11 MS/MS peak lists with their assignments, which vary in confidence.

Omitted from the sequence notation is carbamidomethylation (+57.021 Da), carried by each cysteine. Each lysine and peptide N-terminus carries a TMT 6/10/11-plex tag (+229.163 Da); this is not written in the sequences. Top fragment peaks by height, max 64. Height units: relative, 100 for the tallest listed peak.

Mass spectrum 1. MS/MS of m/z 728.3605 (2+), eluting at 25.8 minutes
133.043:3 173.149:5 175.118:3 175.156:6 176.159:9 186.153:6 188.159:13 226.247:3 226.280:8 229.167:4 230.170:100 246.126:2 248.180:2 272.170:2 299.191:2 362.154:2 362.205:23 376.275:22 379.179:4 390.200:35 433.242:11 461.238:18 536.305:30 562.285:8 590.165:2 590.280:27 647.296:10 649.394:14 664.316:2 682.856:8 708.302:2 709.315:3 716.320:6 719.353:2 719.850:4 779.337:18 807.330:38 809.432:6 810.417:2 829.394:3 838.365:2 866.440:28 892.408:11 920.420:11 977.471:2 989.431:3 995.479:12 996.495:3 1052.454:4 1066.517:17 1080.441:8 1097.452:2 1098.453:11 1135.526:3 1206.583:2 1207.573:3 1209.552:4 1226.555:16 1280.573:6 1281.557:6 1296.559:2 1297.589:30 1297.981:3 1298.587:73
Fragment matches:
m/z 376.28: y1 +K
m/z 536.31: y2 +C
m/z 649.39: y3 +I
m/z 809.43: y4 +C
m/z 866.44: y5 +G
m/z 995.48: y6 +Q(+0.98)
m/z 1066.52: y7 +A
m/z 390.20: b1 +C
m/z 461.24: b2 +A
m/z 590.28: b3 +Q(+0.98)
m/z 647.30: b4 +G
m/z 807.33: b5 +C
m/z 920.42: b6 +I
m/z 1080.44: b7 +C
m/z 362.21: a1
m/z 433.24: a2
m/z 562.29: a3
m/z 779.34: a5
m/z 1052.45: a7
m/z 719.35: p-H2O^2
m/z 719.85: p-NH3^2
m/z 133.04: imm(C(cam))
m/z 230.17: tag ion
Likeliest peptide: CAQ(+0.98)GCICK - high
Formula: C53[13C]8H104N14[15N]2O18S3
Monoisotopic mass: 1454.7086 Da

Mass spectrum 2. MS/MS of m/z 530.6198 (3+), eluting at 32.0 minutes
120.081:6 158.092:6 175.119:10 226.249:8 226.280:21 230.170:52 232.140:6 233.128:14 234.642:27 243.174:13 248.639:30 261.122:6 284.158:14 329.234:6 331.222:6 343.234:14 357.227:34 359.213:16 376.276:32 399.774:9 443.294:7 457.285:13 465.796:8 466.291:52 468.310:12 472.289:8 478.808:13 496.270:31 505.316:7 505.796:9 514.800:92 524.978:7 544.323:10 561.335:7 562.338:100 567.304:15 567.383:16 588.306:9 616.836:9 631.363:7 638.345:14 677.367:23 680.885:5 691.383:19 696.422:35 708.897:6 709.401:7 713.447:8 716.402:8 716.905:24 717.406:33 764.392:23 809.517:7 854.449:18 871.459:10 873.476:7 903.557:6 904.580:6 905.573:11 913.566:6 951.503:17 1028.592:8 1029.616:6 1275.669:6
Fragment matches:
m/z 175.12: y1 +R
m/z 544.32: y4 +QQL
m/z 691.38: y5 +F
m/z 854.45: y6 +Y
m/z 951.50: y7 +P
m/z 359.21: b1 +E
m/z 496.27: b2 +H
m/z 248.64: b2^2
m/z 567.30: b3 +A
m/z 284.16: b3^2
m/z 638.35: b4 +A
m/z 158.09: y1-NH3
m/z 331.22: a1
m/z 120.08: imm(F)
m/z 230.17: tag ion
Likeliest peptide: EHAAPYFQQLR picked at isotope +1 - high
Formula: C70[13C]4H110N19[15N]O19
Monoisotopic mass: 1587.8361 Da

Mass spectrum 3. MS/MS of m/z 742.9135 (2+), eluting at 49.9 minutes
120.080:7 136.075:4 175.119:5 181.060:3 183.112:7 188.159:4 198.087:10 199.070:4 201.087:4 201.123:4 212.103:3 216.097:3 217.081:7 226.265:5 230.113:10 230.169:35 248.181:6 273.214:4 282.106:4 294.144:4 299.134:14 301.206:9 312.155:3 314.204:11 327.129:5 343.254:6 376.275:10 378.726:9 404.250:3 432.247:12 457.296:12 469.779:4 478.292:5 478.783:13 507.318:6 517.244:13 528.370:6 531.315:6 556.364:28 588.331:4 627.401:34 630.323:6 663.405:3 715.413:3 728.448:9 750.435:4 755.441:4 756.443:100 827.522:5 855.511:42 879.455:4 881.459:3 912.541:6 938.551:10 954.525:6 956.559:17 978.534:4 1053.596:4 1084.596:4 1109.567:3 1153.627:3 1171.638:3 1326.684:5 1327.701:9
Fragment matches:
m/z 376.28: y1 +K
m/z 507.32: y2 +M
m/z 663.41: y4 +GV
m/z 750.44: y5 +S
m/z 954.53: y7 +GF
m/z 1053.60: y8 +V
m/z 301.21: b1 +A
m/z 432.25: b2 +M
m/z 531.32: b3 +V
m/z 588.33: b4 +G
m/z 879.46: b7 +FSG
m/z 978.53: b8 +V
m/z 1109.57: b9 +M
m/z 273.21: a1
m/z 404.25: a2
m/z 120.08: imm(F)
m/z 230.17: tag ion
Likeliest peptide: AMVGFSGVMK - fairly high
Formula: C61[13C]8H115N13[15N]2O16S2
Monoisotopic mass: 1483.8297 Da

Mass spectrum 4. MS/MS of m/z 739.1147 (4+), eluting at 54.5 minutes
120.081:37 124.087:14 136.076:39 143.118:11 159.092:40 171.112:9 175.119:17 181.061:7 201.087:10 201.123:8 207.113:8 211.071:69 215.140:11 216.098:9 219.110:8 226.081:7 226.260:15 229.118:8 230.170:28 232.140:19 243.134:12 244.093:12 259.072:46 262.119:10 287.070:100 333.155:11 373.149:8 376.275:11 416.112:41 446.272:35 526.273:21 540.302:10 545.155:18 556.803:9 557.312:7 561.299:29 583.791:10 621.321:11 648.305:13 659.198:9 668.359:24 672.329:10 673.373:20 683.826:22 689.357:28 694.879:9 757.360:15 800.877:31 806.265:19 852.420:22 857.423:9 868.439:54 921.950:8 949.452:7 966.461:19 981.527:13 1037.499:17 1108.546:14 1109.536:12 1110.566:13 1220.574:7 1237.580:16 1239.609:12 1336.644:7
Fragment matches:
m/z 376.28: y1 +K
m/z 526.27: y6^2
m/z 583.79: y7^2 +D
m/z 648.31: y8^2 +E
m/z 683.83: y9^2 +A
m/z 757.36: y10^2 +F
m/z 800.88: y11^2 +S
m/z 857.42: y12^2 +L
m/z 540.30: b2 +FY
m/z 668.36: b3 +Q
m/z 868.44: b5 +AE
m/z 981.53: b6 +L
m/z 1110.57: b7 +E
m/z 1239.61: b8 +E
m/z 120.08: imm(F)
m/z 136.08: imm(Y)
m/z 230.17: tag ion
Likeliest peptide: FYQAELEELSFAEDTEECRK picked at isotope +1 - high
Formula: C124[13C]8H200N28[15N]2O44S
Monoisotopic mass: 2951.4264 Da

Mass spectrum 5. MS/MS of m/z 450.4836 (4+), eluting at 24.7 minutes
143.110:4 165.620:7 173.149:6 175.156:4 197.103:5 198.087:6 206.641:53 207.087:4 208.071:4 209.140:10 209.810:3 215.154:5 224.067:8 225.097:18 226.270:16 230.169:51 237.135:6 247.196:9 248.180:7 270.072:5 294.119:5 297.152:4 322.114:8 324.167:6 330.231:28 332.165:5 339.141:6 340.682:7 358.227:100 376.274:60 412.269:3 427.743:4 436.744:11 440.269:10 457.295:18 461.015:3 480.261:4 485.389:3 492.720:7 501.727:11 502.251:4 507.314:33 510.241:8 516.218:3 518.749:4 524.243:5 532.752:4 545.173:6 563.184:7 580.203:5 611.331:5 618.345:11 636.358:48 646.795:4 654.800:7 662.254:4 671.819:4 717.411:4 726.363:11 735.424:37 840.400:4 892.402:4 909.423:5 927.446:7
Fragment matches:
m/z 376.27: y1 +K
m/z 507.31: y2 +M
m/z 636.36: y3 +E
m/z 735.42: y4 +V
m/z 436.74: y5^2 +H
m/z 480.26: y6^2 +S
m/z 671.82: y10^2
m/z 358.23: b1 +Q
m/z 457.30: b2 +V
m/z 611.33: b4 +D(-18.01)G
m/z 726.36: b5 +D
m/z 840.40: b6 +N
m/z 927.45: b7 +S
m/z 532.75: b8^2 +H
m/z 646.80: b10^2 +VE
m/z 618.35: y3-H2O
m/z 717.41: y4-H2O
m/z 427.74: y5-H2O^2
m/z 440.27: b2-NH3
m/z 909.42: b7-H2O
m/z 524.24: b8-NH3^2
m/z 330.23: a1
m/z 197.10: SH-CO internal
m/z 207.09: SH-H2O internal
m/z 209.14: HV-CO internal
m/z 225.10: SH internal
m/z 237.14: HV internal
m/z 270.07: D(-18.01)GD internal
m/z 324.17: SHV internal
m/z 339.14: NSH internal
m/z 230.17: tag ion
Likeliest peptide: QVD(-18.01)GDNSHVEMK - medium or QVDGD(-18.01)NSHVEMK - very low

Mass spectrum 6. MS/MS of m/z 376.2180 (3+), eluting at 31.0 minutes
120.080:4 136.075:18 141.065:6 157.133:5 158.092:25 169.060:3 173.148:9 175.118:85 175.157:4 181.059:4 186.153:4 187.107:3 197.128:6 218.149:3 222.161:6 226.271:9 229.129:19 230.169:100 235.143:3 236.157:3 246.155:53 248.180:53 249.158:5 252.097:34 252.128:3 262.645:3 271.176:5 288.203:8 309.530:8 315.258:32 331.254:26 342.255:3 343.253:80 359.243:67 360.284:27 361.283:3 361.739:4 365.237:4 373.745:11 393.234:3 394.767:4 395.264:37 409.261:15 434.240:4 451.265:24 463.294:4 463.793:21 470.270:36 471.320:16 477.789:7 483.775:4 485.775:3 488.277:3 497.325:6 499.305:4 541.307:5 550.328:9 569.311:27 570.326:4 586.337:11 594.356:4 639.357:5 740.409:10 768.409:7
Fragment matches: none
Likeliest peptide: unknown

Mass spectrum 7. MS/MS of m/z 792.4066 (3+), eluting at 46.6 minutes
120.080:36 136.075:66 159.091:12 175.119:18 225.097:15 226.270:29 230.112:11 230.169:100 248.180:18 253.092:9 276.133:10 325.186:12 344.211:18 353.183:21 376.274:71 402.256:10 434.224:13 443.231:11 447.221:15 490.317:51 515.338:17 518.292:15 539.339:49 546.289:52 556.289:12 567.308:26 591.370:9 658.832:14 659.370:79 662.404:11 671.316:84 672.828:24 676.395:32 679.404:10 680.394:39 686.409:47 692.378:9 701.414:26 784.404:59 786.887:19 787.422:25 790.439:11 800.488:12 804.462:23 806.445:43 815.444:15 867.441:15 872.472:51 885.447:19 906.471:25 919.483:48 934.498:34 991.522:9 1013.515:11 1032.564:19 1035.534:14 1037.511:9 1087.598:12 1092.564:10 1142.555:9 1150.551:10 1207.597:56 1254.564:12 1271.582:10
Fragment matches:
m/z 175.12: y1 +R
m/z 676.40: y6
m/z 790.44: y7 +N
m/z 1150.55: y10 +NMD
m/z 402.26: b2 +TA
m/z 515.34: b3 +L
m/z 701.41: b4 +W
m/z 800.49: b5 +V
m/z 1087.60: b8 +ATD
m/z 659.37: y6-NH3
m/z 159.09: imm(W)
m/z 230.17: tag ion
Likeliest peptide: TALWVATDHNMDNTSTVLR picked at isotope +1 - medium

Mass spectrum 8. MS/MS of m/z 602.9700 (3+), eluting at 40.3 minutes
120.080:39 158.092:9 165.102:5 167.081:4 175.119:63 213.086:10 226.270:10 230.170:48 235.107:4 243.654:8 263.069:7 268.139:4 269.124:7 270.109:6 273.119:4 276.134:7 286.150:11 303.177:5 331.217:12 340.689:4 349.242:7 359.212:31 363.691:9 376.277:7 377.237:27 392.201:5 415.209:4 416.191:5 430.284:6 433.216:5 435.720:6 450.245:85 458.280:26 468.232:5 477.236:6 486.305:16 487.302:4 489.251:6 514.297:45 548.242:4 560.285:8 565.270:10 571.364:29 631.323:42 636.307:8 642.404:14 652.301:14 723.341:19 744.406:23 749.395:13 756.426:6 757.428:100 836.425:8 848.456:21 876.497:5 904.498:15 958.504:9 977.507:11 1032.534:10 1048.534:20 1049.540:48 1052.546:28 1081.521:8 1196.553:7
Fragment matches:
m/z 175.12: y1 +R
m/z 565.27: y5
m/z 652.30: y6 +S
m/z 723.34: y7 +A
m/z 836.43: y8 +L
m/z 1081.52: y11 +GST
m/z 1196.55: y12 +N(+0.98)
m/z 377.24: b1 +F
m/z 514.30: b2 +H
m/z 363.69: b4^2 +PN(+0.98)
m/z 392.20: b5^2 +G
m/z 435.72: b6^2 +S
m/z 158.09: y1-NH3
m/z 273.12: y2-NH3
m/z 548.24: y5-NH3
m/z 477.24: b7-H2O^2
m/z 349.24: a1
m/z 486.31: a2
m/z 270.11: PN(+0.98)G internal
m/z 276.13: AGF internal
m/z 120.08: imm(F)
m/z 230.17: tag ion
Likeliest peptide: FHPN(+0.98)GSTLASAGFDR - high
Formula: C77[13C]4H120N21[15N]O25
Monoisotopic mass: 1805.8900 Da

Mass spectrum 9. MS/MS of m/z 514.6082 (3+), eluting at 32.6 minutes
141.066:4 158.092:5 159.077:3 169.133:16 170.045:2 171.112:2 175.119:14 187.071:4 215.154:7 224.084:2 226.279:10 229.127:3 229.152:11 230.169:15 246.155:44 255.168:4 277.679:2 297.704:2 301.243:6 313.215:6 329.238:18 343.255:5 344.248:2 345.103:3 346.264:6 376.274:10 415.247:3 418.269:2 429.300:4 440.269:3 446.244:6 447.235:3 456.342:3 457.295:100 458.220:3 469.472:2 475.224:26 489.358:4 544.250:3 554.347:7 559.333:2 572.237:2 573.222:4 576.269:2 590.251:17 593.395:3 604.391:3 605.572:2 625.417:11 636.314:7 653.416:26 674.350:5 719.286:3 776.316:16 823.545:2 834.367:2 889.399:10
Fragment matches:
m/z 175.12: y1 +R
m/z 246.16: y2 +A
m/z 475.22: y5 +GGD
m/z 590.25: y6 +N(+0.98)
m/z 776.32: y8 +GE
m/z 889.40: y9 +I
m/z 329.24: b1 +V
m/z 457.30: b2 +Q
m/z 554.35: b3 +P
m/z 653.42: b4 +V
m/z 158.09: y1-NH3
m/z 229.13: y2-NH3
m/z 572.24: y6-H2O
m/z 573.22: y6-NH3
m/z 440.27: b2-NH3
m/z 301.24: a1
m/z 429.30: a2
m/z 625.42: a4
m/z 159.08: GE-CO internal
m/z 171.11: IG internal
m/z 187.07: GE internal
m/z 345.10: N(+0.98)GGD internal
m/z 230.17: tag ion
Likeliest peptide: VQPVIGEN(+0.98)GGDAR - high
Formula: C62[13C]4H109N18[15N]O23
Monoisotopic mass: 1540.8048 Da

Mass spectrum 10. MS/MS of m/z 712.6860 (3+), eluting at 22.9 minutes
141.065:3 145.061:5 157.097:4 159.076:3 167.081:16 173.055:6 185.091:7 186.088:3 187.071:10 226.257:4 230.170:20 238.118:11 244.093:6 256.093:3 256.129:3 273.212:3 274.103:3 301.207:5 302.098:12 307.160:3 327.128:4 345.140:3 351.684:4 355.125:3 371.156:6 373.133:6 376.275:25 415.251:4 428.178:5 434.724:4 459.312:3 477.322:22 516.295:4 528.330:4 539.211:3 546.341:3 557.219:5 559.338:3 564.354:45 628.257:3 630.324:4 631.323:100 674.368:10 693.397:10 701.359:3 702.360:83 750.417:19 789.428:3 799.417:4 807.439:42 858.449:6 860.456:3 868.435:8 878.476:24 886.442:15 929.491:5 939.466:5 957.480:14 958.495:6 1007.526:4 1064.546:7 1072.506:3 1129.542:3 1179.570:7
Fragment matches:
m/z 376.28: y1 +K
m/z 477.32: y2 +T
m/z 564.35: y3 +S
m/z 693.40: y4 +E
m/z 750.42: y5 +G
m/z 807.44: y6 +G
m/z 878.48: y7 +A
m/z 1007.53: y8 +E
m/z 1064.55: y9 +G
m/z 1179.57: y10 +N(+0.98)
m/z 301.21: b1 +A
m/z 415.25: b3 +GG
m/z 516.30: b4 +T
m/z 631.32: b5 +D
m/z 702.36: b6 +A
m/z 799.42: b7 +P
m/z 886.44: b8 +S
m/z 957.48: b9 +A
m/z 1072.51: b10 +N(+0.98)
m/z 1129.54: b11 +G
m/z 459.31: y2-H2O
m/z 546.34: y3-H2O
m/z 789.43: y6-H2O
m/z 860.46: y7-H2O
m/z 868.44: b8-H2O
m/z 939.47: b9-H2O
m/z 273.21: a1
m/z 674.37: a6
m/z 858.45: a8
m/z 929.49: a9
m/z 141.07: GT-H2O internal
m/z 145.06: N(+0.98)G-CO internal
m/z 157.10: PS-CO internal
m/z 159.08: GT internal
m/z 167.08: PS-H2O internal
m/z 173.06: N(+0.98)G internal
m/z 185.09: PS internal
m/z 186.09: AGG internal
m/z 187.07: DA internal
m/z 238.12: APS-H2O internal
m/z 244.09: AN(+0.98)G internal
m/z 256.09: GTD-H2O internal
m/z 256.13: APS internal
m/z 274.10: GTD internal
m/z 302.10: N(+0.98)GE internal
m/z 345.14: GTDA internal
m/z 371.16: DAPS internal
m/z 373.13: AN(+0.98)GE internal
m/z 428.18: PSAN(+0.98)G internal
m/z 557.22: PSAN(+0.98)GE internal
m/z 230.17: tag ion
Likeliest peptide: AGGTDAPSAN(+0.98)GEAGGESTK - high
Formula: C81[13C]8H144N22[15N]2O36
Monoisotopic mass: 2135.0384 Da

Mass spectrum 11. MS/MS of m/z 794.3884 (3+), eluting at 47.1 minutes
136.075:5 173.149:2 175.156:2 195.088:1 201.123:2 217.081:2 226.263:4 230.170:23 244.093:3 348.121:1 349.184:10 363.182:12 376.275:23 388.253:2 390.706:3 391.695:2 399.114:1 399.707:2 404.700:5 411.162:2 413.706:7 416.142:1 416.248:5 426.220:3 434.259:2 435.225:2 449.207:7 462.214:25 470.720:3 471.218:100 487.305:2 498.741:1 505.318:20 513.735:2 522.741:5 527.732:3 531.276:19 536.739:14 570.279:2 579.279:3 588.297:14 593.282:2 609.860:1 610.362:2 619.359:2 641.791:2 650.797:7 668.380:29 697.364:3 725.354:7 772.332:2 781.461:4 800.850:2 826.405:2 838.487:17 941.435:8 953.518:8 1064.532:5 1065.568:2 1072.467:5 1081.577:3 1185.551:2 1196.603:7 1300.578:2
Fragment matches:
m/z 376.28: y1 +K
m/z 505.32: y2 +E
m/z 668.38: y3 +Y
m/z 781.46: y4 +L
m/z 838.49: y5 +G
m/z 953.52: y6 +D
m/z 1081.58: y7 +Q
m/z 1196.60: y8 +D
m/z 416.25: b1 +W
m/z 531.28: b2 +N(+0.98)
m/z 588.30: b3 +G
m/z 725.35: b4 +H
m/z 363.18: b4^2
m/z 826.41: b5 +T
m/z 413.71: b5^2
m/z 941.44: b6 +D
m/z 471.22: b6^2
m/z 1072.47: b7 +M
m/z 536.74: b7^2
m/z 1185.55: b8 +I
m/z 593.28: b8^2
m/z 1300.58: b9 +D
m/z 650.80: b9^2
m/z 772.33: b11^2 +QD
m/z 800.85: b12^2 +G
m/z 487.31: y2-H2O
m/z 1064.53: y7-NH3
m/z 570.28: b3-H2O
m/z 404.70: b5-H2O^2
m/z 462.21: b6-H2O^2
m/z 527.73: b7-H2O^2
m/z 641.79: b9-H2O^2
m/z 388.25: a1
m/z 697.36: a4
m/z 195.09: GH internal
m/z 217.08: TD internal
m/z 244.09: DQ internal
m/z 348.12: TDM internal
m/z 411.16: N(+0.98)GHT internal
m/z 416.14: DQDG internal
m/z 136.08: imm(Y)
m/z 230.17: tag ion
Likeliest peptide: WN(+0.98)GHTDMIDQDGLYEK - high
Formula: C99[13C]8H159N23[15N]2O34S
Monoisotopic mass: 2380.1411 Da

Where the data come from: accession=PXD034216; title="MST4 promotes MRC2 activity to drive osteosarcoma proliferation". organism=Homo sapiens. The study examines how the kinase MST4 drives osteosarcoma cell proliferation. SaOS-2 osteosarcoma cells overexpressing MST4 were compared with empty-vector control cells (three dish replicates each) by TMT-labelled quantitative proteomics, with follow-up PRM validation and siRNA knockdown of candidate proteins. Experimental condition: strain: SaOS-2; material: osteosarcoma cells; tmt mix: MST4 overexpression and empty vector control, three replicates each. Proteins were proteolysed with trypsin. Setup: Orbitrap Fusion, HCD.